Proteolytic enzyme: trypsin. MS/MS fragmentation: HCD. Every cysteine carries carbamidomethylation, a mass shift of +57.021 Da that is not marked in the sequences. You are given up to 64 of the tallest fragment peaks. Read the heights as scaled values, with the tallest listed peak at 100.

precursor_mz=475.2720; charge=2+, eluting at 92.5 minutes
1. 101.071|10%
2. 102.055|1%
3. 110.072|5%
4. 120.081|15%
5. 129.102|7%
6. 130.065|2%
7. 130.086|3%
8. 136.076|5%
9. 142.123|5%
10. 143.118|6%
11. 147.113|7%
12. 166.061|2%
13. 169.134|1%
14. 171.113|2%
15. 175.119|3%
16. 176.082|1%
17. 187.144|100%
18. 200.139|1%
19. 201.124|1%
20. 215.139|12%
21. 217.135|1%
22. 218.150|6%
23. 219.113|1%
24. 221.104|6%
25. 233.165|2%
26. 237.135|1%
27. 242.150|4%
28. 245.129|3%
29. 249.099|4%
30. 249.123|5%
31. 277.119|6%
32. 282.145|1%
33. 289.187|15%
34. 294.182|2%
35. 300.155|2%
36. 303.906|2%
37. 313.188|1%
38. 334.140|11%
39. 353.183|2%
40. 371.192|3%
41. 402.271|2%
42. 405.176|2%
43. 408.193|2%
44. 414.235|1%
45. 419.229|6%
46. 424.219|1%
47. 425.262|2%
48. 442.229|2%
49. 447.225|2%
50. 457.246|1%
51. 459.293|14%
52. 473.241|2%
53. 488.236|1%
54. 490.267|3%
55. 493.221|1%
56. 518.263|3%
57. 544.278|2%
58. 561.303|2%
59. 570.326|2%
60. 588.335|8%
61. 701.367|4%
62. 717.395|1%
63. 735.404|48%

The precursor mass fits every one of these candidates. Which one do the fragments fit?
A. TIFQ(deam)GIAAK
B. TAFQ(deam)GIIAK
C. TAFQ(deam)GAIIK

A, that is, TIFQ(deam)GIAAK.

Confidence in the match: 0.99
Labelled peaks: {"187.144": "a2", "735.404": "y7", "120.081": "imm. F", "289.187": "y3", "459.293": "y5", "215.139": "b2", "334.140": "int FQ(deam)G", "588.335": "y6", "147.113": "y1", "129.102": "y1-H2O", "218.150": "y2", "277.119": "int FQ(deam)", "143.118": "int GI-CO", "249.123": "int FQ(deam)-CO", "242.150": "int GIA", "130.086": "y1-NH3", "371.192": "int Q(deam)GIA", "447.225": "int IFQ(deam)G", "300.155": "int Q(deam)GI", "402.271": "y4", "473.241": "b4-H2O", "171.113": "int GI", "313.188": "int GIAA", "200.139": "y2-H2O", "201.124": "y2-NH3"}